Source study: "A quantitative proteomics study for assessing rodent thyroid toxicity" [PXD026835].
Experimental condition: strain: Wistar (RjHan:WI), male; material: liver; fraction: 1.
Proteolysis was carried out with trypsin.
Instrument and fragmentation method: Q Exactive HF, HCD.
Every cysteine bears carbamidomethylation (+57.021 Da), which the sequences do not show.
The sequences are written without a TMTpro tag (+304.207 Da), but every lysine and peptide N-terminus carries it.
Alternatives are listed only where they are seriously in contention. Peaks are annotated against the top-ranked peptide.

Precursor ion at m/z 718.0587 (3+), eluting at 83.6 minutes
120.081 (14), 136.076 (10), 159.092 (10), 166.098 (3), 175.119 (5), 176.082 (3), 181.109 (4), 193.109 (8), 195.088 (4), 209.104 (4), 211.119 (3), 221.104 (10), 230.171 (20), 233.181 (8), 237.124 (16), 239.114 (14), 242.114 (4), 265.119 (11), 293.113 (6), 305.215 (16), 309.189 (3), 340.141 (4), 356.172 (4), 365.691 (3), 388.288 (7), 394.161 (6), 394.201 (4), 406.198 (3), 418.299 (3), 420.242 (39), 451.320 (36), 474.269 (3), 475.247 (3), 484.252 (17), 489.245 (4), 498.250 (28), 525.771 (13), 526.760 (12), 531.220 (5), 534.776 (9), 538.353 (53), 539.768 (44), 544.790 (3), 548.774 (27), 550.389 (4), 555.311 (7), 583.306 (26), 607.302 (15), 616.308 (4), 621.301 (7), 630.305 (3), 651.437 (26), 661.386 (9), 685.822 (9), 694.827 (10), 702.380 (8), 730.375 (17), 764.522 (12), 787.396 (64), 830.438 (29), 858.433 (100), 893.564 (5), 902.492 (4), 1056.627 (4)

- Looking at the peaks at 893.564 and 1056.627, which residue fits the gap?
  Delta = 163.063; match: tyrosine (Y) (residue mass 163.063).

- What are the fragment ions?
  y1+ +K	451.320
y2+ +S	538.353
y3+ +L	651.437
y4+ +L	764.522
y5+ +E	893.564
y6+ +Y	1056.627
b1+ +D	420.242
b2+ +Y	583.306
b3+ +F	730.375
b4+ +G	787.396
b5+ +A	858.433
b6++ +H	498.250
b7++ +T	548.774
b8++ +Y	630.305
b9++ +E	694.827
b6-H2O++	489.245
b7-H2O++	539.768
b8-H2O++	621.301
b9-H2O++	685.822
a2+	555.311
a3+	702.380
a5+	830.438
int AH-CO	181.109
int AH	209.104
int HT-CO	211.119
int HT-H2O	221.104
int TY-CO	237.124
int HT	239.114
int TY	265.119
int YE	293.113
int TYE	394.161
int YEL	406.198
int HTYE	531.220
F immonium	120.081
Y immonium	136.076
tag ion	305.215

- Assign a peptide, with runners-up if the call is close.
  1. DYFGAHTYELLSK (near certain, 99%)